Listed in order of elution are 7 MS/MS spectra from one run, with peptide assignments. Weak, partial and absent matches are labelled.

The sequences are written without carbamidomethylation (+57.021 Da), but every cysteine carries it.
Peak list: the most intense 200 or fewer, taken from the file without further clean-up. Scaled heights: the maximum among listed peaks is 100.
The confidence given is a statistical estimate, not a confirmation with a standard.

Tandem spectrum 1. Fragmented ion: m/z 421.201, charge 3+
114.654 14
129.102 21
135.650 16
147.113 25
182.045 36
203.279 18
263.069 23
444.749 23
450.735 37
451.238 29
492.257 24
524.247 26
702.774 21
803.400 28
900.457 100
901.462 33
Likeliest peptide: VDM(ox)PGHADYIK
ID confidence: 0.90
Modifications: oxidation on M3; Protein match: Elongation factor Tu (tuf, A0A0D8FWX0); Protein positions: 81-91; Peptide ends: one end was not made by the enzyme
Peak annotations:
147.113: y1
803.400: y7
900.457: y8
450.735: y8++
524.247: y9++
129.102: y1-H2O
263.069: internal DM(ox)
451.238: y8++ 13C
901.462: y8 13C

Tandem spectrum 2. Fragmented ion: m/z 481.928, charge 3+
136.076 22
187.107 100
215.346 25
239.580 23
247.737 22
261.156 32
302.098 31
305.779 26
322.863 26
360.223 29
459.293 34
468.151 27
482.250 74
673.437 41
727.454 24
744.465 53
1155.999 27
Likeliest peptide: DVDGEALATLVVNK
ID confidence: 0.90
Modifications: none; Protein match: Chaperonin GroEL (groL2, A0A0D8FWT3); Protein positions: 251-264; Peptide ends: one end was not made by the enzyme
Peak annotations:
261.156: y2
360.223: y3
459.293: y4
673.437: y6
744.465: y7
187.107: a2
302.098: internal DGE

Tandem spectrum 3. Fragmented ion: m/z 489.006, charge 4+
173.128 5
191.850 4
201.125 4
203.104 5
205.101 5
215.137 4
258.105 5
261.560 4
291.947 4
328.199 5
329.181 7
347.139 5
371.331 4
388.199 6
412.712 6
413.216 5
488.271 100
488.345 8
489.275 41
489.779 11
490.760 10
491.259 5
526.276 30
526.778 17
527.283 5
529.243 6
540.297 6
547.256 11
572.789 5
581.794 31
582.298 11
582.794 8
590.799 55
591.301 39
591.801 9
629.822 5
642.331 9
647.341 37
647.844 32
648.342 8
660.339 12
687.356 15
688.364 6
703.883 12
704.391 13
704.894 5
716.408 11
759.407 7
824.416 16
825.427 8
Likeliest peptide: VTMSQLLEAGVHFGHQAK
ID confidence: 0.99
Modifications: none; Protein match: Small ribosomal subunit protein uS2 (rpsB, A0A0D8FWS9); Protein positions: 7-24; Peptide ends: one end was not made by the enzyme
Peak annotations:
540.297: y5
687.356: y6
824.416: y7
412.712: y7++
490.760: y9++
526.276: y10++
590.799: y11++
647.341: y12++
703.883: y13++
201.125: b2
547.256: b5
660.339: b6
328.199: y3-H2O
329.181: y3-NH3
581.794: y11-H2O++
759.407: y14-NH3++
529.243: b5-H2O
642.331: b6-H2O
173.128: a2
347.139: internal MSQ
413.216: y7++ 13C
491.259: y9++ 13C
526.778: y10++ 13C
527.283: y10++ 13C2
582.298: y11-H2O++ 13C
582.794: y11-H2O++ 13C2
591.301: y11++ 13C
591.801: y11++ 13C2
647.844: y12++ 13C
648.342: y12++ 13C2
688.364: y6 13C
704.391: y13++ 13C
704.894: y13++ 13C2
825.427: y7 13C

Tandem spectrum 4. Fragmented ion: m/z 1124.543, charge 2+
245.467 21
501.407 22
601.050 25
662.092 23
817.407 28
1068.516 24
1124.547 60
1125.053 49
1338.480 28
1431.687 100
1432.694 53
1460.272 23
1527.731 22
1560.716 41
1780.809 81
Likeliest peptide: LPSAVGYQ(deam)PTLADEMGALQ(deam)ER
ID confidence: 0.60
Peak annotations:
1431.687: y13
1560.716: y14
1780.809: y16
817.407: b8
1124.547: precursor++
1125.053: precursor++ 13C
1432.694: y13 13C

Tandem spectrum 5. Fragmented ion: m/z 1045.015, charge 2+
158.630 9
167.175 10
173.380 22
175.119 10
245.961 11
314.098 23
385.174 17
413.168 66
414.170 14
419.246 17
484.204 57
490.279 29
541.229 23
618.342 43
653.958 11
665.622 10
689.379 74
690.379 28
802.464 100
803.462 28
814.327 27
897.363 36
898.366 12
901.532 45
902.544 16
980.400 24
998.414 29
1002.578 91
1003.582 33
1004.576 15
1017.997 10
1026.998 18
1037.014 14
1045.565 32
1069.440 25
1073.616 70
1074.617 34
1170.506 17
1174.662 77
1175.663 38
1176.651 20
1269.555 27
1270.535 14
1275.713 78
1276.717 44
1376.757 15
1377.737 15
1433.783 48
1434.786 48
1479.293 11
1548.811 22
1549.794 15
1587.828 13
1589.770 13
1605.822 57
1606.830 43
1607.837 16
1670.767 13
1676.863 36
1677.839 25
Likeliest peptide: TN(-nh3)DVAGDGTTTATVLAQAMIR
ID confidence: 0.70
Peak annotations:
175.119: y1
419.246: y3
490.279: y4
618.342: y5
689.379: y6
802.464: y7
901.532: y8
1002.578: y9
1073.616: y10
1174.662: y11
1275.713: y12
1376.757: y13
1433.783: y14
1548.811: y15
1605.822: y16
1676.863: y17
314.098: b3
413.168: b4
484.204: b5
541.229: b6
814.327: b9
1587.828: y16-H2O
897.363: b10-H2O
998.414: b11-H2O
1069.440: b12-H2O
1170.506: b13-H2O
1269.555: b14-H2O
1270.535: b14-NH3
385.174: a4
414.170: b4 13C
690.379: y6 13C
803.462: y7 13C
898.366: b10-H2O 13C
1003.582: y9 13C
1074.617: y10 13C
1175.663: y11 13C
1276.717: y12 13C
1434.786: y14 13C
1606.830: y16 13C
1607.837: y16 13C2

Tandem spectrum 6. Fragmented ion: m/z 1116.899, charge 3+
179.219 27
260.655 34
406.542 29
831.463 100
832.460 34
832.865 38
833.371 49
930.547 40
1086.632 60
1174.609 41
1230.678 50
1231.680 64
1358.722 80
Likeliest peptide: GPYGAFTWTEEDGGPVLLVGAGSGVVPLMAMIR picked at isotope +1
ID confidence: 0.60
Peak annotations:
831.463: y7
1086.632: y10
1230.678: y12
1358.722: y14
832.460: y7 13C
1231.680: y12 13C

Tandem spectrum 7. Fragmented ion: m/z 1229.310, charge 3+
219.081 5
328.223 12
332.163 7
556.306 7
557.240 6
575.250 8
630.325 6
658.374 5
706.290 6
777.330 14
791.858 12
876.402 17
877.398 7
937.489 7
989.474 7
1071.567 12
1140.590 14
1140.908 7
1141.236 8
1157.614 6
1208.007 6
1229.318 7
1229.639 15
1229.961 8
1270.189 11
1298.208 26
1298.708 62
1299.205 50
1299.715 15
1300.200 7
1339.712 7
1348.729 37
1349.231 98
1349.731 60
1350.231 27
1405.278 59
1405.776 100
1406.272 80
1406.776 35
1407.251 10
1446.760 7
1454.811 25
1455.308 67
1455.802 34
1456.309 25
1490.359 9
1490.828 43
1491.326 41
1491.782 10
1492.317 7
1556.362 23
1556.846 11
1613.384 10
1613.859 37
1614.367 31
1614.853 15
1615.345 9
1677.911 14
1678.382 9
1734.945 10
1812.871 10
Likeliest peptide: AM(ox)LQDMAVLTGGQVIAEEVGLKLEN(deam)ATLDLLGEAR
ID confidence: 0.50
Also possible: AM(ox)LQDMAVLTGGQVIAEEVGLKLENATLDLLGEAR picked at isotope +1 - 0.15
Peak annotations (first sequence):
1071.567: y20++
1270.189: y24++
1298.708: y25++
1349.231: y26++
1455.308: y28++
1490.828: y29++
1556.362: y30++
1613.859: y31++
1677.911: y32++
219.081: b2
332.163: b3
575.250: b5
706.290: b6
777.330: b7
876.402: b8
989.474: b9
1446.760: y28-NH3++
557.240: b5-H2O
1229.318: precursor+++
877.398: b8 13C
1299.205: y25++ 13C
1299.715: y25++ 13C2
1349.731: y26++ 13C
1350.231: y26++ 13C2
1455.802: y28++ 13C
1456.309: y28++ 13C2
1491.326: y29++ 13C
1614.367: y31++ 13C

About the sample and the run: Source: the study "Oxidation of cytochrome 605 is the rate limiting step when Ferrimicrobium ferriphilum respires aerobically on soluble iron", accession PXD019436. This sample is of Ferrimicrobium acidiphilum DSM 19497 origin. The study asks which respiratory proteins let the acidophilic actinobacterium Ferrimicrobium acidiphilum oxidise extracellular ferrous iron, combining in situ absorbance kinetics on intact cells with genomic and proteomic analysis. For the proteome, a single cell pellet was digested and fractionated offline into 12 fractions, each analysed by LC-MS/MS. Conditions of this sample: strain: DSM 19497; material: cells. The proteins underwent trypsin digestion. The instrument in this experiment was Orbitrap Fusion; ions were fragmented by HCD.